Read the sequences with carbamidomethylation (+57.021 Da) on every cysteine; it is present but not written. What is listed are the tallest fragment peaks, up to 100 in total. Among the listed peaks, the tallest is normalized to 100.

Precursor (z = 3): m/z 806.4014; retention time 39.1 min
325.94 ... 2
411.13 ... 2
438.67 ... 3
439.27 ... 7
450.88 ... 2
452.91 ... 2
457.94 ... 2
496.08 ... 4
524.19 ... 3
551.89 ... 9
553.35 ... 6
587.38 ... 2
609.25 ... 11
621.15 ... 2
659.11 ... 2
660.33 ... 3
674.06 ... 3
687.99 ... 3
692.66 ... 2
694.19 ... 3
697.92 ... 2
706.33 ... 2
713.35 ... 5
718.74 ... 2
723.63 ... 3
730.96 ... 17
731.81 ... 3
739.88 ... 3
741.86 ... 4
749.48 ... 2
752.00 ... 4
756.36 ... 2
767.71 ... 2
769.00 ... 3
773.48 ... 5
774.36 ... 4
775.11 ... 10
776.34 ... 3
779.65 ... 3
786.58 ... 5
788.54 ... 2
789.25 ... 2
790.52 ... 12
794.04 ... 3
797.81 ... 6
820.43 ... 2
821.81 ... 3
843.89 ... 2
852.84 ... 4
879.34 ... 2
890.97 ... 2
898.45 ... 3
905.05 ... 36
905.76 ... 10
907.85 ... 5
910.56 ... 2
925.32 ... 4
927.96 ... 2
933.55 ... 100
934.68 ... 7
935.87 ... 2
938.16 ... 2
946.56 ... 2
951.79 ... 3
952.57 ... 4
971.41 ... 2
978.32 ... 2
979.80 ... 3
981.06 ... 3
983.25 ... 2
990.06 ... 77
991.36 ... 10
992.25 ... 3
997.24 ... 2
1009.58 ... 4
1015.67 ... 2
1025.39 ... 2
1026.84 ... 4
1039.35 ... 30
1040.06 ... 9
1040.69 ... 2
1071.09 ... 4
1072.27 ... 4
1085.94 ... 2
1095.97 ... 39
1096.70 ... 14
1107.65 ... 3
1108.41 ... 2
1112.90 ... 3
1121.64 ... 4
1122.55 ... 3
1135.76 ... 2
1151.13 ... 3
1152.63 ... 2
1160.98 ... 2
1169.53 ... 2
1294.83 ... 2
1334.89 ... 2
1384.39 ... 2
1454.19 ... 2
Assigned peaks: 439.27: b4, 609.25: b6, 706.33: b7, 713.35: y5, 730.96: y19+++, 905.05: y15++, 933.55: y16++, 990.06: y17++, 991.36: b18++, 1039.35: y18++, 1095.97: y19++
Match: ILLVIGPCSAHDEEAVM[+15.9949]EYVR
Estimated probability: 99%
Modified residues: oxidation on M17
Share of listed intensity explained: 53%
From protein: Phospho-2-dehydro-3-deoxyheptonate aldolase (C8U37_11281, A0A2T5IJ43)
Taxon: Trichococcus patagoniensis
Neutral mass: 2416.182 Da
Residues whose order the peaks leave open: C8-V16, M17-E18, Y19-R21

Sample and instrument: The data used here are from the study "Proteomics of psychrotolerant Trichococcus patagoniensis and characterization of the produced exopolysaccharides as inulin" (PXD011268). The sample is from Trichococcus patagoniensis. Cells lysed by French press; 40 µg protein run briefly on SDS gel, Coomassie stained, reduced and carbamidomethylated, cut into 4 slices, in-gel trypsin digestion; nanoLC–LTQ-Orbitrap XL MS/MS. Experimental condition: strain: DSM 18806T; material: cells; treatment: growth at 0 °C; extract: French press lysate, in-gel tryptic digest; fraction: gel slice c. The protein sample was treated with trypsin for digestion. Peptides were fragmented with CID. Fragment masses are of low resolution, good to about 0.5 m/z.